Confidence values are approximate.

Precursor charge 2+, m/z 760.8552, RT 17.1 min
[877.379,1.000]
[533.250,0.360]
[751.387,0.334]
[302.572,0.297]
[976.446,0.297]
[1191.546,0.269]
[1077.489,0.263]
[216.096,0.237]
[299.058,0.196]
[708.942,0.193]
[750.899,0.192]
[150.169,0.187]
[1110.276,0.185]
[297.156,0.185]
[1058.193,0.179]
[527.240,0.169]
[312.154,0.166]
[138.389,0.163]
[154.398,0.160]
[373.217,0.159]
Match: ETVNTVSQEC[Carbamidomethyl]PTR
Posterior probability: 99%
Mods: carbamidomethylation on C10 | Formula: C60H101N19O25S | Calculated mass: 1519.6937 Da | Precursor mass error: +1.4 ppm | Backbone bonds with an ion: 6 of 12 | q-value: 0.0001 | Protein: Nephrocystin 3-like N-terminal domain-containing protein (ASPBRDRAFT_162737, A0A1L9U5M6) | Protein positions: 24-36 | Protein's organism: Aspergillus brasiliensis | Residues whose order the peaks leave open: E1-V3, S7-E9, P11-R13
Ion assignments:
[877.379,1.000] "y7"
[533.250,0.360] "y4"
[751.387,0.334] "?"
[302.572,0.297] "?"
[976.446,0.297] "y8"
[1191.546,0.269] "y10"
[1077.489,0.263] "y9"
[216.096,0.237] "int NT"
[299.058,0.196] "?"
[708.942,0.193] "?"
[750.899,0.192] "?"
[150.169,0.187] "?"
[1110.276,0.185] "?"
[297.156,0.185] "?"
[1058.193,0.179] "?"
[527.240,0.169] "b5-H2O"
[312.154,0.166] "b3-H2O"
[138.389,0.163] "?"
[154.398,0.160] "?"
[373.217,0.159] "y3"

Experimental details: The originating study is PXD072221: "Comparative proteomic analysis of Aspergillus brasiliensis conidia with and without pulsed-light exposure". Taxonomy: Aspergillus brasiliensis CBS 101740. Recorded for this sample: strain: CBS 101740; material: conidia; treatment: untreated control; dose: 0 J/cm2. The digesting enzyme was trypsin. The spectra were recorded on Q Exactive HF.